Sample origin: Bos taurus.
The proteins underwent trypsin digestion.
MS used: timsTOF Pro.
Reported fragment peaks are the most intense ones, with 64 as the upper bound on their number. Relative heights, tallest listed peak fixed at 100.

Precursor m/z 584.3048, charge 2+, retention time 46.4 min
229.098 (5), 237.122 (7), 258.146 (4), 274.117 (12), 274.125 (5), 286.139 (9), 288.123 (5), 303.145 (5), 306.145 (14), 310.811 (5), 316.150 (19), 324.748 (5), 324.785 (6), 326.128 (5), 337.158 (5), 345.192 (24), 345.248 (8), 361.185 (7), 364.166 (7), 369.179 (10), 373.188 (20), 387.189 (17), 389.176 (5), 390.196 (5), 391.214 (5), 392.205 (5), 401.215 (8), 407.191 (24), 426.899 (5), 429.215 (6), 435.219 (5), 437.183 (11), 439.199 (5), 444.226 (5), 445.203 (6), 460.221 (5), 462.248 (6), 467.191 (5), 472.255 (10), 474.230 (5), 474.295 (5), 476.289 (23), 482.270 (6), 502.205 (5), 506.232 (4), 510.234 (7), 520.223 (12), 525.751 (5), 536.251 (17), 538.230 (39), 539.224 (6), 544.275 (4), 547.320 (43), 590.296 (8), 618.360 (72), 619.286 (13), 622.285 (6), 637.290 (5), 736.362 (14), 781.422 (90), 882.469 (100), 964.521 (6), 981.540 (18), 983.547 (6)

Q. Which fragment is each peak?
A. y3 +VVK 345.248 | y4 +M 476.289 | y5 +A 547.320 | y6 +A 618.360 | y7 +Y 781.422 | y7++ 391.214 | y8 +T 882.469 | y9 +V 981.540 | b3 +ADV 286.139 | b4 +T 387.189 | y9-NH3 964.521 | y9-H2O++ 482.270 | b4-H2O 369.179 | a3 258.146 | int(YAA) 306.145 | int(DVT) 316.150 | int(AAMV) 373.188 | int(TYAA) 407.191 | int(VTYA) 435.219 | int(YAAM) 437.183

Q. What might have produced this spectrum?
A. ADVTYAAMVVK 99%

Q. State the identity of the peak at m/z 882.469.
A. Peak m/z 882.469 -> y8: the last 8 residues (TYAAMVVK), charge 1+.

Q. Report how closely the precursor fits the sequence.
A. That is an error of -4.7 ppm, since the calculated m/z is 584.3075.

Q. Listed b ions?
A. b3 and b4.